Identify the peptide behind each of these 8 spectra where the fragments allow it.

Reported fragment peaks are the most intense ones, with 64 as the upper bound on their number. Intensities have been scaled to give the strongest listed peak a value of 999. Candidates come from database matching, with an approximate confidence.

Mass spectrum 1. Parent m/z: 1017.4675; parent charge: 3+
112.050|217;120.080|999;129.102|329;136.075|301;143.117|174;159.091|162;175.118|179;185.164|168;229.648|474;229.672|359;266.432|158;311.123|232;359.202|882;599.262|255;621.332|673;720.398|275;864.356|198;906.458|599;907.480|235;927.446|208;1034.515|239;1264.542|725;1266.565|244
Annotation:
* 175.118 = y1+
* 359.202 = y3+
* 621.332 = y5+
* 720.398 = y6+
* 906.458 = y8+
* 1034.515 = y9+
* 120.080 = immonium F
* 136.075 = immonium Y
* 159.091 = immonium W
Sequence: ADYNVHYWSQGFFGIDDQGEVYVSPR picked at isotope +1
Chance of being right: 85%
Other candidates: ADYN[+0.9840]VHYWSQGFFGIDDQGEVYVSPR, 5%
A deamidated peptide is hard to tell from a heavier isotope of the unmodified one.
Molecular formula: C140H189N35O43
Monoisotopic mass: 3048.3678 Da
Source protein: Biosynthetic arginine decarboxylase (speA, Q9KLD1)
Residues: 16-41
Taxon: Vibrio cholerae
Residues whose order the peaks leave open: A1-D17, G19-E20, Y22-V23, S24-P25

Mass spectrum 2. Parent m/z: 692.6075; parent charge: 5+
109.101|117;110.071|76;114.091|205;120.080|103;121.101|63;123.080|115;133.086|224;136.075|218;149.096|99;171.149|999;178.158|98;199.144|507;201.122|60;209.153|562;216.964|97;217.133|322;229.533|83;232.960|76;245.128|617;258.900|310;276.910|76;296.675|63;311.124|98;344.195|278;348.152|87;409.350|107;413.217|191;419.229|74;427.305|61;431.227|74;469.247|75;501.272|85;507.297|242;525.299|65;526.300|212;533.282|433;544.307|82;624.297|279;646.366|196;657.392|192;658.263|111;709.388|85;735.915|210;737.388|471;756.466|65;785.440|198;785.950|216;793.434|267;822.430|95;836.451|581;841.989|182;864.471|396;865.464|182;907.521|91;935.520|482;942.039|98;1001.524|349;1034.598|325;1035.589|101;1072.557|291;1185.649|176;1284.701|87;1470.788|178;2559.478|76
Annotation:
* 533.282 = y5+
* 646.366 = y6+
* 793.434 = y7+
* 864.471 = y8+
* 1001.524 = y9+
* 501.272 = y9++
* 1072.557 = y10+
* 1185.649 = y11+
* 1284.701 = y12+
* 735.915 = y14++
* 785.440 = y15++
* 841.989 = y16++
* 942.039 = y18++
* 199.144 = b2+
* 822.430 = b7+
* 935.520 = b8+
* 1034.598 = b9+
* 171.149 = a2+
* 907.521 = a8+
* 201.122 = int. SI
* 217.133 = int. PF-CO
* 245.128 = int. PF
* 344.195 = int. VPF
* 348.152 = int. PSY
* 431.227 = int. PFVS
* 544.307 = int. PFVSI
* 624.297 = int. PSYLY
* 657.392 = int. PFVSII
* 737.388 = int. PSYLYL
* 110.071 = immonium H
* 120.080 = immonium F
* 136.075 = immonium Y
Sequence: VVPSYLYLVVVPFVSIIVSVVLAHAFIGPFGR picked at isotope +1
Chance of being right: 99%
Molecular formula: C172H265N37O38
Monoisotopic mass: 3456.9941 Da
Source protein: PTS system, trehalose-specific IIBC component (VC_0910, Q9KTJ2)
Residues: 255-286
Taxon: Vibrio cholerae
Residues whose order the peaks leave open: P3-Y7, V10-V14, S15-I16, S19-V20, G28-R32

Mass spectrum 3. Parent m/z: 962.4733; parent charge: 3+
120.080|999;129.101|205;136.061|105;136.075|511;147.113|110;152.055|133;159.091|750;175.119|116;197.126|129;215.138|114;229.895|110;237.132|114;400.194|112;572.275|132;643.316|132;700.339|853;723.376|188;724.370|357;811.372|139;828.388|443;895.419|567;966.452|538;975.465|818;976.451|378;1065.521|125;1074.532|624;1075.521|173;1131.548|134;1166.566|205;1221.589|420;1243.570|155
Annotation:
* 175.119 = y1+
* 572.275 = y4+
* 643.316 = y5+
* 700.339 = y6+
* 828.388 = y7+
* 975.465 = y8+
* 1074.532 = y9+
* 1221.589 = y10+
* 237.132 = b2+
* 400.194 = b3+
* 724.370 = b6+
* 811.372 = y7-NH3+
* 120.080 = immonium F
* 136.075 = immonium Y
Sequence: VHYPLNSPSYFDELFVFQGASYFR picked at isotope +2
Chance of being right: 90%
Molecular formula: C139H187N31O37
Monoisotopic mass: 2882.3704 Da
Source protein: Glucans biosynthesis protein G (opgG, Q9KSG8)
Residues: 184-207
Taxon: Vibrio cholerae
Residues whose order the peaks leave open: V1-H2, P4-N6, S7-L14, S21-F23

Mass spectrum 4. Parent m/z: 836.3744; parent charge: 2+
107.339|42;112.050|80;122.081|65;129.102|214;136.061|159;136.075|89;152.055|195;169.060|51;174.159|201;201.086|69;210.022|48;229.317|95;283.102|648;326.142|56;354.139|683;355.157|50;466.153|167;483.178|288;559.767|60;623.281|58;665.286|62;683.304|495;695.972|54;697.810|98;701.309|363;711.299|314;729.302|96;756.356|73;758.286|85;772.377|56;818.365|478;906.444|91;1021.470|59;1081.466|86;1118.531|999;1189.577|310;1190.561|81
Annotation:
* 906.444 = y9+
* 1021.470 = y10+
* 1118.531 = y11+
* 559.767 = y11++
* 1189.577 = y12+
* 169.060 = b2+
* 283.102 = b3+
* 354.139 = b4+
* 483.178 = b5+
* 129.102 = y1-H2O+
* 466.153 = b5-NH3+
* 326.142 = a4+
* 201.086 = int. AE
Sequence: AN[-17.0265]NAEAPDSSNAADTLK
Chance of being right: 30%
Other candidates: ANN[-17.0265]AEAPDSSNAADTLK, 10%; another sequence or form, 60%
Positional isomers that this scan does not fully resolve.

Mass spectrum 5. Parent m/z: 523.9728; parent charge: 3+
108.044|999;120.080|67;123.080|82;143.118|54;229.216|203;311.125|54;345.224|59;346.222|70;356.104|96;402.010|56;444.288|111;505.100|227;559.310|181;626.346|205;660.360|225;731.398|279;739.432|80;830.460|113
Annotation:
* 345.224 = y3+
* 444.288 = y4+
* 559.310 = y5+
* 660.360 = y6+
* 731.398 = y7+
* 830.460 = y8+
* 626.346 = b6+
* 739.432 = b7+
Sequence: QGVIDILVATDVVAR picked at isotope +1
Chance of being right: 99%
Molecular formula: C69H121N19O22
Monoisotopic mass: 1567.8934 Da
Source protein: ATP-dependent RNA helicase DeaD (deaD, Q9KLE2)
Residues: 313-327
Taxon: Vibrio cholerae
Residues whose order the peaks leave open: Q1-I6, V13-R15

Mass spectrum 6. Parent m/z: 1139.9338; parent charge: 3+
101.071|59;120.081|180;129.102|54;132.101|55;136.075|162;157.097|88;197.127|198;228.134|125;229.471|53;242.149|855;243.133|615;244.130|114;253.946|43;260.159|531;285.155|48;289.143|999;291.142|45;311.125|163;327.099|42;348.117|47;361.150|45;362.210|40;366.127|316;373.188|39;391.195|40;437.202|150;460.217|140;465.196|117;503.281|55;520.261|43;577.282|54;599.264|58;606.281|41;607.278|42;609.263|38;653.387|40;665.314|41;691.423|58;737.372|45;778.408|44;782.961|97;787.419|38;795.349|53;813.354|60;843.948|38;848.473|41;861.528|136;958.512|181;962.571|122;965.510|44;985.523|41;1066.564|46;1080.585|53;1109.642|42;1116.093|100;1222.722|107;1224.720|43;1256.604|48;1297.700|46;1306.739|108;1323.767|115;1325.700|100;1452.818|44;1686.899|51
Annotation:
* 132.101 = y1+
* 260.159 = y2+
* 503.281 = y5+
* 737.372 = y7+
* 366.127 = b3+
* 465.196 = b4+
* 787.419 = b15++
* 1686.899 = b16+
* 958.512 = b19++
* 1080.585 = b21++
* 1116.093 = b22++
* 242.149 = y2-H2O+
* 243.133 = y2-NH3+
* 348.117 = b3-H2O+
* 778.408 = b15-H2O++
* 437.202 = a4+
* 228.134 = int. GLG
* 244.130 = int. SGV
* 285.155 = int. GVQ
* 373.188 = int. AGLM
* 391.195 = int. FSGV
* 101.071 = immonium Q
* 120.081 = immonium F
* 136.075 = immonium Y
Sequence: YSDVPPGLRGLGITFITAGLMALGFMSFSGVQL picked at isotope +2
Chance of being right: 90%
Molecular formula: C158H247N37O43S2
Monoisotopic mass: 3414.7720 Da
Source protein: Na(+)-translocating NADH-quinone reductase subunit E (nqrE, Q9X4Q7)
Residues: 166-198
Taxon: Vibrio cholerae
Residues whose order the peaks leave open: Y1-D3, P5-F15, T17-G19, L20-M21, L23-M26, S27-F28, S29-V31

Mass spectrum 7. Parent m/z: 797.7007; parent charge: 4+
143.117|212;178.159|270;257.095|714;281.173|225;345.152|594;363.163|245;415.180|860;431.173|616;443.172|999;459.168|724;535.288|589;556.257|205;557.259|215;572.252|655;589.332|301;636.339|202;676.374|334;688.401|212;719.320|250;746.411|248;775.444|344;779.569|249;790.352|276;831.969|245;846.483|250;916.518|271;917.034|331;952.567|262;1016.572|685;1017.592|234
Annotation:
* 535.288 = y4+
* 636.339 = y5+
* 746.411 = y13++
* 916.518 = y17++
* 257.095 = b2+
* 443.172 = b3+
* 556.257 = b4+
* 719.320 = b5+
* 790.352 = b6+
* 415.180 = a3+
Sequence: [+27.9949]-MPWIYAIAGLLVGIAVGMLIARLTTPQYK
Chance of being right: 40%
Other candidates: another sequence or form, 60%

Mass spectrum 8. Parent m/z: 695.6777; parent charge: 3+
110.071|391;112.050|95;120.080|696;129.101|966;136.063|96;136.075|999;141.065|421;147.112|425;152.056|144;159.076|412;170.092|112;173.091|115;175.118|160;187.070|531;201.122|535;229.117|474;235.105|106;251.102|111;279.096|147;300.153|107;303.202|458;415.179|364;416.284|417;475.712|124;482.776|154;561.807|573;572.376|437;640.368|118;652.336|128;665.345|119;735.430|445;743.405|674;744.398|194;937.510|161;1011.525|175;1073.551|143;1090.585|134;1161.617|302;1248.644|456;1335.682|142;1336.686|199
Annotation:
* 147.112 = y1+
* 303.202 = y3+
* 416.284 = y4+
* 572.376 = y6+
* 735.430 = y7+
* 1090.585 = y10+
* 1161.617 = y11+
* 1248.644 = y12+
* 1335.682 = y13+
* 187.070 = b2+
* 300.153 = b3+
* 415.179 = b4+
* 129.101 = y1-H2O+
* 1073.551 = y10-NH3+
* 159.076 = a2+
* 173.091 = int. AT
* 201.122 = int. DI-CO
* 229.117 = int. DI
* 235.105 = int. YA
* 251.102 = int. DY-CO
* 279.096 = int. DY
* 110.071 = immonium H
* 136.075 = immonium Y
* 1336.686 = y13+ isotope
Sequence: ADIDYATSSAH[+15.9949]TTYGVIGVK
Chance of being right: 70%
Other candidates: another sequence or form, 30%

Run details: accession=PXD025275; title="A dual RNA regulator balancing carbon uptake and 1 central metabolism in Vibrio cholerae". Sampled organism(s): Vibrio cholerae O1 biovar El Tor str. N16961. Co-immunoprecipitation proteomics to identify proteins binding the small protein VcdP in Vibrio cholerae. Wild-type cells carrying an empty vector control or a SPA-tagged VcdP over-expression plasmid were pulled down with anti-FLAG antibody, in three replicates each. Experimental condition: material: cell lysate immunoprecipitate; genotype: wild type with empty vector control; treatment: anti-FLAG pull-down; medium: LB; time: mid-log phase. Digest: trypsin. Fragmentation: HCD; instrument: Q Exactive Plus.